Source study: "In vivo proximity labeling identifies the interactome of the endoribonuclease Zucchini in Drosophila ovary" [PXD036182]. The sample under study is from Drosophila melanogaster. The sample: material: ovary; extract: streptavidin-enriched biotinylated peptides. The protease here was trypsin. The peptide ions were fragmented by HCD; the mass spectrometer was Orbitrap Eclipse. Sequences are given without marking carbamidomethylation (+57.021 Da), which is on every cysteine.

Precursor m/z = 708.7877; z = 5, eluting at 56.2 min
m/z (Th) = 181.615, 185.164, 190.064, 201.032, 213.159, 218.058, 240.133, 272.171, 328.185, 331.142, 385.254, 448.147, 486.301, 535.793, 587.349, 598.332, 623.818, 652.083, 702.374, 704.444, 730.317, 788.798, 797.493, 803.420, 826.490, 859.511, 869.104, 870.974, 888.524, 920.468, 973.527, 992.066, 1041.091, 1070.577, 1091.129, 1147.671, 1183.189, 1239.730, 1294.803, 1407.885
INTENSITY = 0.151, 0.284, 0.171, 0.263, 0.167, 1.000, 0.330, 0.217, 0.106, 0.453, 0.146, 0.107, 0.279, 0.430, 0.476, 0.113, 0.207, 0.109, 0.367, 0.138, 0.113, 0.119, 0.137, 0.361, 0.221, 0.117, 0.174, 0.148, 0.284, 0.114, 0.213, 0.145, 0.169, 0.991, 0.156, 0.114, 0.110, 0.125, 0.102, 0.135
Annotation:
- 272.171: y2 +PR
- 385.254: y3 +I
- 486.301: y4 +T
- 587.349: y5 +T
- 702.374: y6 +D
- 803.420: y7 +T
- 973.527: y9 +GL
- 1070.577: y10 +P
- 535.793: y10++
- 870.974: y16++
- 1041.091: y19++ +VLK
- 788.798: y22+++ +ALV
- 826.490: y23+++ +L
- 859.511: y24+++ +V
- 888.524: y25+++ +S
- 218.058: b2 +GC
- 331.142: b3 +I
- 730.317: b7
- 190.064: a2
- 185.164: internal-IV-CO
- 213.159: internal-IV
- 328.185: internal-IVD
- 448.147: internal-DANM(ox)
Matches:
* GCIVDANM(ox)SVLALVVLKKGEKDIPGLTDTTIPR: 99%
Molecular formula: C154H267N41O49S2 | Calculated mass: 3538.9103 Da | Error: -2.3 ppm | Matched intensity: 73% | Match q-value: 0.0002 | Neutral mass: 3538.902 Da | Order not fixed by the main ion series: G1-C2, V4-N7, A12-V14, V15-K17, K18-I23, G25-L26, P32-R33